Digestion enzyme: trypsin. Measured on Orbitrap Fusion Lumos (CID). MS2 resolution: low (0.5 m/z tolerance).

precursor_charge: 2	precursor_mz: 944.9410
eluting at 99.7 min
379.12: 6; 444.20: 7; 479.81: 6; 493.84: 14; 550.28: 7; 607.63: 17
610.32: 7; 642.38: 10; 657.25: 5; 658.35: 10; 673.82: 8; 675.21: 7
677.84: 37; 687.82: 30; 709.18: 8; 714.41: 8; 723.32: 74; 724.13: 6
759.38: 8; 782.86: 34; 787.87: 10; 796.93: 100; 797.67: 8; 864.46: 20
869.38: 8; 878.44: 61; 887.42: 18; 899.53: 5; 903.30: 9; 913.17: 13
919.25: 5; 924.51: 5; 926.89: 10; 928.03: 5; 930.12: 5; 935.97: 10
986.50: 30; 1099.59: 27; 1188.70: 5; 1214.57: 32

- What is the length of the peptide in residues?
  Residues: 14.

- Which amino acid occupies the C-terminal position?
  D (aspartate).

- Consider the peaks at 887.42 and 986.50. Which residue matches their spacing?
  The step is 99.08; valine (V) has residue mass 99.07 and matches it.

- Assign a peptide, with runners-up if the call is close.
  [TMT6plex]-YQHTGAVLDC[Carbamidomethyl]AFYD (99%)

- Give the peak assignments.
    444.20 y3
  493.84 b7(2+)
  550.28 b8(2+)
  657.25 y5-H2O
  658.35 b3
  675.21 y5
  687.82 b10(2+)
  723.32 b11(2+)
  759.38 b4
  796.93 b12(2+)
  869.38 b6-H2O
  878.44 b13(2+)
  887.42 b6
  903.30 y7
  935.97 prec-H2O(2+)
  986.50 b7
  1099.59 b8
  1214.57 b9

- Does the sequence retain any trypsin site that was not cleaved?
  No, none.

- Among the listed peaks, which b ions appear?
  b3, b4, b6, b7, b8, b9, b10, b11, b12 and b13.

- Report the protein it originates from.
  Mitotic checkpoint protein BUB3 (BUB3, O43684), residues 53 to 66.

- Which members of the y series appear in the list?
  y3, y5 and y7.